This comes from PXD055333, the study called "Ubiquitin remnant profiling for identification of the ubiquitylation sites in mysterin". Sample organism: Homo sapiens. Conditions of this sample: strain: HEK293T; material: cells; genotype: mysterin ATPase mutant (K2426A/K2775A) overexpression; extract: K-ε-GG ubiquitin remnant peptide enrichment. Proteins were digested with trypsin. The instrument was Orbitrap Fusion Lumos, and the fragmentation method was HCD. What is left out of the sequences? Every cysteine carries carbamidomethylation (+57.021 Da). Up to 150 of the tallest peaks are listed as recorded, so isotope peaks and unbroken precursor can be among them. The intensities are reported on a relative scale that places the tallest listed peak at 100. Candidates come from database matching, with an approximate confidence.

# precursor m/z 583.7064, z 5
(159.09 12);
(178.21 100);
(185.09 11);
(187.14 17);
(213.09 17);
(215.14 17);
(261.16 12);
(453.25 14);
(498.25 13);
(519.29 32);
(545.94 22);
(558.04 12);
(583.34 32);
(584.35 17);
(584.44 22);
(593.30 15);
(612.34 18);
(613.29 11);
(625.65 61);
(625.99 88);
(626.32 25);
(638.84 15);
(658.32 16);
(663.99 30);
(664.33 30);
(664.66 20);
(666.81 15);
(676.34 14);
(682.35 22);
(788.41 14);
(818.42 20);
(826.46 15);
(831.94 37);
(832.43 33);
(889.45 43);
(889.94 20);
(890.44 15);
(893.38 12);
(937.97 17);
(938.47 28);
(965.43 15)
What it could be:
* LTLK(gg)GGAAVDPDSGLEHSAHVLEK(gg)GGK: very low, 25%
* LTLK(gg)GGAAVDPDSGLEHSAHVLEKGGK(gg): very low, 15%
* anything else: low, 60%
The peaks do not settle the modification site.
Neutral mass: 2913.496 Da
Fragment ions, taking the likeliest candidate: 187.14 is a2, 215.14 is b2, 261.16 is y3, 593.30 is y16 3+, 625.65 is y17 3+, 625.99 is y17 3+ isotope, 626.32 is y17 3+ 2nd isotope, 638.84 is y11 2+, 663.99 is y18 3+, 664.33 is y18 3+ isotope, 664.66 is y18 3+ 2nd isotope, 788.41 is y14 2+, 831.94 is y15 2+, 832.43 is y15 2+ isotope, 889.45 is y16 2+, 889.94 is y16 2+ isotope, 937.97 is y17 2+, 938.47 is y17 2+ isotope